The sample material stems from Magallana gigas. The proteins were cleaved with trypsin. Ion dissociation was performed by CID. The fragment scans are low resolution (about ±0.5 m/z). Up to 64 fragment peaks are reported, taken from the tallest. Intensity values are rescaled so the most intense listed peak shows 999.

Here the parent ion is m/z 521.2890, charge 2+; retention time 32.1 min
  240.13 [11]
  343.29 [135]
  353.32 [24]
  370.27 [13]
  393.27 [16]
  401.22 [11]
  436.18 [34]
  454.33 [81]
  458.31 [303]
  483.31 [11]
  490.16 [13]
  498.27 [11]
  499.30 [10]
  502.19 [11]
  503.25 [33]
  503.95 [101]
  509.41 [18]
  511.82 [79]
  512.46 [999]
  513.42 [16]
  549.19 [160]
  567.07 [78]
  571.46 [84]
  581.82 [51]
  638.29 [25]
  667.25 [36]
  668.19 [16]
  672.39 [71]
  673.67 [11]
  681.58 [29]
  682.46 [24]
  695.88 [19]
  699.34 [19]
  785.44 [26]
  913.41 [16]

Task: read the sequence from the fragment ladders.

At charge 2+, a precursor m/z of 521.2890 gives a neutral mass of 1040.563 Da.

Series: y; read from: C-terminus; start: water plus a proton (19.018):
y ion 343.29: +324.27 = a stretch that the mass alone does not identify
y ion 458.31: +115.02 = D
y ion 571.46: +113.15 = L/I
y ion 672.39: +100.93 = T
y ion 785.44: +113.05 = L/I
Going from the last y ion to the whole peptide (MH+): 256.13 = tentatively K/Q + K/Q

Together the steps give [256.13]LTLD[324.27], with each open stretch written as its mass. Read L as L or I.

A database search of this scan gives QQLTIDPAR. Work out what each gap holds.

- QQ: calculated 256.117, observed 256.13
- PAR: calculated 324.191, observed 324.27
Its calculated mass is 1040.561 Da, and the precursor gives 1040.563.

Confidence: 0.99
Annotated peaks: y_3 (343.29) | b_3-NH3 (353.32) | b_4-NH3 (454.33) | y_4 (458.31) | precursor-H2O^2 (512.46) | y_5 (571.46) | y_6 (672.39) | y_7 (785.44)